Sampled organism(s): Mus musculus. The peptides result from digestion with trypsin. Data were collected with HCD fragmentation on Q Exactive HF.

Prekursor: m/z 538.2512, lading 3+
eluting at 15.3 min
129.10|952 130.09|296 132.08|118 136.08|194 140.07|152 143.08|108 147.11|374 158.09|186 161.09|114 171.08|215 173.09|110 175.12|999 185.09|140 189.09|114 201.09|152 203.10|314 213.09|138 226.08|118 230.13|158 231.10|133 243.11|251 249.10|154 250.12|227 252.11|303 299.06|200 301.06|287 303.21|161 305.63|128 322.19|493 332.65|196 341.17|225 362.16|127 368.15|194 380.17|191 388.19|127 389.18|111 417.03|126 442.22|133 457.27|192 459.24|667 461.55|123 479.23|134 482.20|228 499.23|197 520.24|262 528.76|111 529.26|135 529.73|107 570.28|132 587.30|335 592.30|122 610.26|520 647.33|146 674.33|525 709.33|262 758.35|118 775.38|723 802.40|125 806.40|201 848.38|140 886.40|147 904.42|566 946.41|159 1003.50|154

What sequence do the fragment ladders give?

The precursor m/z of 538.2512 at charge 3+ translates to a neutral mass of 1611.732 Da.

Here is the y series, read from the C-terminus and starting from water plus a proton (19.018):
y1 175.12: +156.10 = R
y2 322.19: +147.07 = F
y3 459.24: +137.05 = H
y4 587.30: +128.06 = Q
y5 674.33: +87.03 = S
y6 775.38: +101.05 = T
y7 904.42: +129.04 = E
y8 1003.50: +99.08 = V
How far from the last y ion to MH+? 609.24 = a gap (residues unknown)

From the N-terminus, the b series, with one proton (1.007) as its origin:
b2 231.10: +230.09 = a gap consistent with E + T, or M + V
b3 368.15: +137.05 = H
b4 482.20: +114.05 = N
b5 610.26: +128.06 = Q
b6 709.33: +99.07 = V

Sequence with mass gaps: <230.09>HNQVETSQHFR.

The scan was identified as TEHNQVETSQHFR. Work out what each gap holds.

230.09 Da is TE, whose residues add up to 230.090.
Calculated mass 1611.739 Da; observed 1611.732 Da.

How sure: secure, 99%
Peak identities:
158.09 → y1-NH3+
161.09 → internal TS-CO
171.08 → internal TS-H2O
175.12 → y1+
189.09 → internal TS
203.10 → a2+
213.09 → b2-H2O+
230.13 → y3++
231.10 → b2+
243.11 → internal NQ
252.11 → internal HN
305.63 → b5++
322.19 → y2+
368.15 → b3+
380.17 → internal HNQ
388.19 → y6++
442.22 → y3-NH3+
459.24 → y3+
461.55 → y11+++
479.23 → internal HNQV
482.20 → b4+
570.28 → y4-NH3+
587.30 → y4+
610.26 → b5+
674.33 → y5+
709.33 → b6+
758.35 → y6-NH3+
775.38 → y6+
904.42 → y7+
1003.50 → y8+